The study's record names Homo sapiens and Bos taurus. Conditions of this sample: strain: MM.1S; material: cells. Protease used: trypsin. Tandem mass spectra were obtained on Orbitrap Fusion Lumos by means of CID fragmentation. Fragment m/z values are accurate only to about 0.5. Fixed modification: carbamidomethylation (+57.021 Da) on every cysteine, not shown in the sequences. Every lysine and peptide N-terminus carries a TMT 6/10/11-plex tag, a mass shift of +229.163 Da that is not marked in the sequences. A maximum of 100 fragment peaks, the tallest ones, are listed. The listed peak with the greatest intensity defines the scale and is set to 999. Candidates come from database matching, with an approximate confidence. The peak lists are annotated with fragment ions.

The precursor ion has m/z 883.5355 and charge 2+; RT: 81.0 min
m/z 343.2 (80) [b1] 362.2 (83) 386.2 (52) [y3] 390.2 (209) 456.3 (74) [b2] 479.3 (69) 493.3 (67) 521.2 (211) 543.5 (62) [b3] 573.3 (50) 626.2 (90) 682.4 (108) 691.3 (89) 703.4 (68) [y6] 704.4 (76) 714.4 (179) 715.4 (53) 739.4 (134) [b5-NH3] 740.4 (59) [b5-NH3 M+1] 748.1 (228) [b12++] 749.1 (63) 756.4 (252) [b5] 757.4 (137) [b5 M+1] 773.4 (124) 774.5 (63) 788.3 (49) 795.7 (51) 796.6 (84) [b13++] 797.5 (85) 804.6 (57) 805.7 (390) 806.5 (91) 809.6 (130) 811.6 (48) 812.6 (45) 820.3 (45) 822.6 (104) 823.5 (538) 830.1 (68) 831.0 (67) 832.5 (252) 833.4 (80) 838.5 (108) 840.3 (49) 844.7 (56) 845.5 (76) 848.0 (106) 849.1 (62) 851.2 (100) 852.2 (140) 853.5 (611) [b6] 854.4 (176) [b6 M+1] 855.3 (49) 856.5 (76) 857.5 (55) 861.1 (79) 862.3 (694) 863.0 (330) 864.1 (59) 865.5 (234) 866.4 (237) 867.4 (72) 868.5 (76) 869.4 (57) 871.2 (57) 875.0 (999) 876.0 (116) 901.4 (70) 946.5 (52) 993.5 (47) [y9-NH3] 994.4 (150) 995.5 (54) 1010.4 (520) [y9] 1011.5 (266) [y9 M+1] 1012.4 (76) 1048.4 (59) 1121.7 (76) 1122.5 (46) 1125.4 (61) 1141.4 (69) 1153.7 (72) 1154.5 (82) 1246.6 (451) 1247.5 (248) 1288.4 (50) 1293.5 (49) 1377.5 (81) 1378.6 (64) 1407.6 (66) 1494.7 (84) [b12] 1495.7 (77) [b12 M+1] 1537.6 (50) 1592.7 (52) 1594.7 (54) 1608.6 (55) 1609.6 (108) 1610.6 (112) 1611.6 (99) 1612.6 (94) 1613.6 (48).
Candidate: ILSGRPPLGFLNPR
Assignment confidence: high, 99%
Error: -0.1 ppm
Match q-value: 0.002
Protein match: Tripeptidyl-peptidase 1 (TPP1, O14773)
Residues whose order the peaks leave open: G4-R5, P7-L8, G9-L11